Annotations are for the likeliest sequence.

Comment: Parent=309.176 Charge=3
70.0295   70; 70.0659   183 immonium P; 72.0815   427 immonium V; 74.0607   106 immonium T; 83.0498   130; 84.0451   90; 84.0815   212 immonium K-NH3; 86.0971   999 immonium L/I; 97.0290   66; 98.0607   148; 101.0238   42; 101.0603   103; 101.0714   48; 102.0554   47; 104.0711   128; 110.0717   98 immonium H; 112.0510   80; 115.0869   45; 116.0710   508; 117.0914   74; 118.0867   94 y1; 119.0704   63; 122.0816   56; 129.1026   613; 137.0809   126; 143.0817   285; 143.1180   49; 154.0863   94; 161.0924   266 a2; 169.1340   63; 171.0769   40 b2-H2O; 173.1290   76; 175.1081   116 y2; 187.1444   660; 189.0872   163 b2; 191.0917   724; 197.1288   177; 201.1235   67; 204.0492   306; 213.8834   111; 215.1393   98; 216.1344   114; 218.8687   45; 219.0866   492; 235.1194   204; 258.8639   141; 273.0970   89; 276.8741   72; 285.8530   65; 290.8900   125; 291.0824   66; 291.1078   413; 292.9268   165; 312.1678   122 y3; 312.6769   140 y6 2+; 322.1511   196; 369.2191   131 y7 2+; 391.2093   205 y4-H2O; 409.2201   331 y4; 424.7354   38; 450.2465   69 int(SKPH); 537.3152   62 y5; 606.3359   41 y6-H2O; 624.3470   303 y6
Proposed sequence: STLSKPHGV (near certain)
Modified residues: none
Chemical formula: C40H68N12O13
Theoretical neutral mass: 924.5029 Da
Explained intensity: 36%
Cleavages seen: 7 of 8
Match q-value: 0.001
From protein: Zinc finger protein 33A (ZNF33A, Q06730)
Measured neutral mass: 924.506 Da
Order not fixed by the main ion series: S1-T2

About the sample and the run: Species of origin: Homo sapiens. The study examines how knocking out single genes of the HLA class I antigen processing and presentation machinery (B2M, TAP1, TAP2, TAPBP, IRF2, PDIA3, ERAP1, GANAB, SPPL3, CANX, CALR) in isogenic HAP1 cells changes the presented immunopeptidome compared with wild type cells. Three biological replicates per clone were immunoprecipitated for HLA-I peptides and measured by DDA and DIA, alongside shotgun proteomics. Conditions of this sample: strain: HAP1; material: cultured cells; extract: HLA class I immunopeptides (W6/32 immunoprecipitation). Proteolytic digestion was not part of the sample preparation. The peptide ions were fragmented by HCD; the mass spectrometer was Q Exactive HF.